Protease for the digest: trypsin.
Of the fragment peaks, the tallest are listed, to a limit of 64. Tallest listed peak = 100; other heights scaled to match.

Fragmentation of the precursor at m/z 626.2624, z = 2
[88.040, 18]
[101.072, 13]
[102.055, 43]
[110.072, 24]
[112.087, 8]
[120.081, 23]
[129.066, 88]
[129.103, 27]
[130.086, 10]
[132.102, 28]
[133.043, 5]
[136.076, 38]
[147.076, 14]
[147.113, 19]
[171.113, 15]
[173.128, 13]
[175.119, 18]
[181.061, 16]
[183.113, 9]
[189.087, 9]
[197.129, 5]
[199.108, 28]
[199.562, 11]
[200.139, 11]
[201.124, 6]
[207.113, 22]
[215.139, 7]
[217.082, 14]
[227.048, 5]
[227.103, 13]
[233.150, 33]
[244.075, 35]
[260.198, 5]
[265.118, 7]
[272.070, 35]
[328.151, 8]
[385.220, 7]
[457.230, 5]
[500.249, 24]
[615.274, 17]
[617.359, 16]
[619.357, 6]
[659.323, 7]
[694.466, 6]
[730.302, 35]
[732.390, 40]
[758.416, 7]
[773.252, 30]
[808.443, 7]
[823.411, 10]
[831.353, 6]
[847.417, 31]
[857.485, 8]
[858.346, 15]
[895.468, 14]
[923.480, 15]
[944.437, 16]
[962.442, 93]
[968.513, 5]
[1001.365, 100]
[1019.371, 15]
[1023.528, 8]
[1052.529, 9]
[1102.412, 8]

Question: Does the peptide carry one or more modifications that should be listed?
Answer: Yes. Present: carbamidomethylation on C2.

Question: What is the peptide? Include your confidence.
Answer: EC[Carbamidomethyl]DDDRLDTL, 99%

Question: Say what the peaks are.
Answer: b(8)-H2O 1001.37, y(8) 962.44, a(1) 102.06, y(6) 732.39, b(2)-H2O 272.07, y(2) 233.15, y(7) 847.42, b(6)-H2O 773.25, y(1) 132.10, internal DDRL 500.25, Imm-D 88.04, y(8)-H2O 944.44, y(5) 617.36, b(8) 1019.37, internal DT 217.08, internal DT-CO 189.09, b(9)-H2O 1102.41, Imm-R-NH3 112.09, y(2)-H2O 215.14, internal DRL 385.22, Imm-C(cam) 133.04

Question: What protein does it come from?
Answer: Sm protein F (G4VBP6), residues 75 to 84.